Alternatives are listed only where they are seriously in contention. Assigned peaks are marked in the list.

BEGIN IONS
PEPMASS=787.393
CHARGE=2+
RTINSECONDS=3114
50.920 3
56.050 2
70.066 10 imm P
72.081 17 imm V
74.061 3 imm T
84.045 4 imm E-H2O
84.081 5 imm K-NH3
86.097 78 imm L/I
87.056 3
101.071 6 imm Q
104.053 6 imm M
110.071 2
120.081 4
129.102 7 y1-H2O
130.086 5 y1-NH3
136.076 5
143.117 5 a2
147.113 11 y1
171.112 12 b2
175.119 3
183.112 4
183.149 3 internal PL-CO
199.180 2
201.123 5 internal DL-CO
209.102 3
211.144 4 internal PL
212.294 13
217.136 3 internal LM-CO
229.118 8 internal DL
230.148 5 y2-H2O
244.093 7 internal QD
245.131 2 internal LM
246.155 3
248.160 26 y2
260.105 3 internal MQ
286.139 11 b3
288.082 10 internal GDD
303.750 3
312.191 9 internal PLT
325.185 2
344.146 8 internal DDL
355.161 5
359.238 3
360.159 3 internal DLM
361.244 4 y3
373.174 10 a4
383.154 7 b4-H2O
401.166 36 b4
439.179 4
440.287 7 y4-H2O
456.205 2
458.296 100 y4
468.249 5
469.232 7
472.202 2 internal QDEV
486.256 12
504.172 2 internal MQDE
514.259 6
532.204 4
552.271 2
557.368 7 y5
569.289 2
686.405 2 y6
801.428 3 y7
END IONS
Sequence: LGDDLMQDEVPLTK (0.99)
Formula: C67H112N16O25S; Calculated monoisotopic mass: 1572.7705 Da; Share of listed intensity explained: 81%; Bond coverage: 10 of 13; Organism: Fructobacillus tropaeoli; Precursor neutral mass: 1572.771 Da; Peptide ends: one end was not made by the enzyme; Order taken from the database: L1-G2, L5-Q7

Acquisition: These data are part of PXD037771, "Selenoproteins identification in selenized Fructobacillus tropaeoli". The material is from Fructobacillus tropaeoli. The study examines how the lactic acid bacterium Fructobacillus tropaeoli CRL 2034 makes selenoproteins. Cells were grown with 0 or 5 ppm selenium, and their cell-free extracts were separated by size-exclusion chromatography with selenium detection by ICP-MS. The main selenium peak was then digested and analysed by shotgun proteomics. Conditions of this sample: strain: CRL 2034; material: cell-free extract; medium: MRSf; time: 24 h growth; extract: size-exclusion chromatography selenium peak fraction, trypsin digest. Protein cleavage by trypsin. The spectra come from Q Exactive HF, and fragmentation was by HCD.